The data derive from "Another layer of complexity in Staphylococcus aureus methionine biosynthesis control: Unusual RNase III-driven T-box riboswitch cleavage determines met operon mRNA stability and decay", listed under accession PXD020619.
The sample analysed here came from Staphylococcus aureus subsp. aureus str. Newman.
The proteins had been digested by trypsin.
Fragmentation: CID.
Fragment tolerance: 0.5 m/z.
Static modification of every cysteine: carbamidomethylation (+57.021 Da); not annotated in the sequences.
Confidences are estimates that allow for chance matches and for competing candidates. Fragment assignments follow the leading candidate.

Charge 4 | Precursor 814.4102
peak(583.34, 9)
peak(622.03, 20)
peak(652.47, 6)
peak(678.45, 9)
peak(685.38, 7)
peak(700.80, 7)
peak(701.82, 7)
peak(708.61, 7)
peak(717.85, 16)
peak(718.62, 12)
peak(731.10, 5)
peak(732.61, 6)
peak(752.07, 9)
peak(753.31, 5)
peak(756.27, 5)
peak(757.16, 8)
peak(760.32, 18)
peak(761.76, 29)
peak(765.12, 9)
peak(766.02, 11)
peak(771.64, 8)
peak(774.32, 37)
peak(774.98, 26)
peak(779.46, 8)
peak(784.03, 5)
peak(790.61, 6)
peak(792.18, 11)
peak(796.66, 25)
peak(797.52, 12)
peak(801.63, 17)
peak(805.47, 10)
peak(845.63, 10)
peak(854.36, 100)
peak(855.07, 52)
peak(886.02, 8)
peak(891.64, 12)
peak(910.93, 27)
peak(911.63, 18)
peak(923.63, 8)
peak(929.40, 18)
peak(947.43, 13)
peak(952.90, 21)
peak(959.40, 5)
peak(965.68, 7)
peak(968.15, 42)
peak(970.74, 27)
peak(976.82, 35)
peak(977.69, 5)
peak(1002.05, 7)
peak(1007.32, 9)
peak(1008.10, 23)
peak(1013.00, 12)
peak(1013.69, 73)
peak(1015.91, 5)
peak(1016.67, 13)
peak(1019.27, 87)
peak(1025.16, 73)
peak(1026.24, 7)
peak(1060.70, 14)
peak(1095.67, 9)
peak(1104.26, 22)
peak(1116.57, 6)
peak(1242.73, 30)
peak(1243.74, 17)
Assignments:
* 732.61 = y6
* 854.36 = y15++
* 910.93 = y16++
* 968.15 = y17++
* 1025.16 = y18++
* 1104.26 = y20++
* 760.32 = y21+++
* 891.64 = y24+++
* 929.40 = y25+++
* 976.82 = y27+++
* 1019.27 = y28+++
* 583.34 = b6
* 717.85 = b14++
* 774.32 = b15++
* 1060.70 = y9 or y19++
Plausible peptides:
1. AQQAAIK(+8)EEASANNLSDTSQEAQEIQEAK(+8)K(+8), 99%
PTMs: a heavy SILAC label on K7, a heavy SILAC label on K29 and a heavy SILAC label on K30
Molecular formula: C114[13C]18H220N34[15N]6O54
Calculated mass: 3253.6125 Da
Backbone bonds with an ion: 11 of 29
Species: Staphylococcus aureus
Stretches of unproven order: A1-Q2, K7-E9, S11-A12, S16-E24, I25-K30